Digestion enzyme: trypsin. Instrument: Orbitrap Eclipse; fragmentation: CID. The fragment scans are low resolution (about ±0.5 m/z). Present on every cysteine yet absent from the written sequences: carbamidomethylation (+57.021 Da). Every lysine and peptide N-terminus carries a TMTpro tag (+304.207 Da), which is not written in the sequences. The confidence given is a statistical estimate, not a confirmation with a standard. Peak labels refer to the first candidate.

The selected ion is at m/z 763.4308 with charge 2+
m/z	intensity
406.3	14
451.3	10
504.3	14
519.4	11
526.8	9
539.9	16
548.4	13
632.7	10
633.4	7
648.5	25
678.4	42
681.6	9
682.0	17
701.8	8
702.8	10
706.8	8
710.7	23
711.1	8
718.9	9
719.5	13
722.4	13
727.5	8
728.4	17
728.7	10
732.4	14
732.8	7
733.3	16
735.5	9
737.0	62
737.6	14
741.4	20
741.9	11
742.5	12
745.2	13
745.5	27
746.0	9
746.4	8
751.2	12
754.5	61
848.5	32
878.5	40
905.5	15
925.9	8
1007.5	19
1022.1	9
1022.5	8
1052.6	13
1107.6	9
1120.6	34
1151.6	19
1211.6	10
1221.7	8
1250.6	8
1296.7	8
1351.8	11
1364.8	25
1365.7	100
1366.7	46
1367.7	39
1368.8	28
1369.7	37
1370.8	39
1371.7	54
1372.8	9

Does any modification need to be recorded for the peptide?
None to report.

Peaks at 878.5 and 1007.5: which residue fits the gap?
Between the peaks lies a gap of 129.0, matching glutamate (E), for which the residue mass is 129.0.

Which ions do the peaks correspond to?
406.3 -> b1 | 504.3 -> y9²⁺ | 519.4 -> b2 | 648.5 -> b3 | 678.4 -> y6 | 719.5 -> b4 | 754.5 -> precursor-H2O²⁺ | 848.5 -> b5 | 878.5 -> y8 | 905.5 -> b6 | 1007.5 -> y9 | 1052.6 -> b7 | 1120.6 -> y10 | 1151.6 -> b8 | 1250.6 -> b9 | 1351.8 -> b10

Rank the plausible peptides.
TLEAEGFVVTR
Reliability: 99%

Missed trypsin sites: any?
None.

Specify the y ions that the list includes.
y6, y8, y9 and y10.

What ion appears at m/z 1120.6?
m/z 1120.6: y10, the last 10 residues (LEAEGFVVTR), charge 1+.

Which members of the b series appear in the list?
b1, b2, b3, b4, b5, b6, b7, b8, b9 and b10.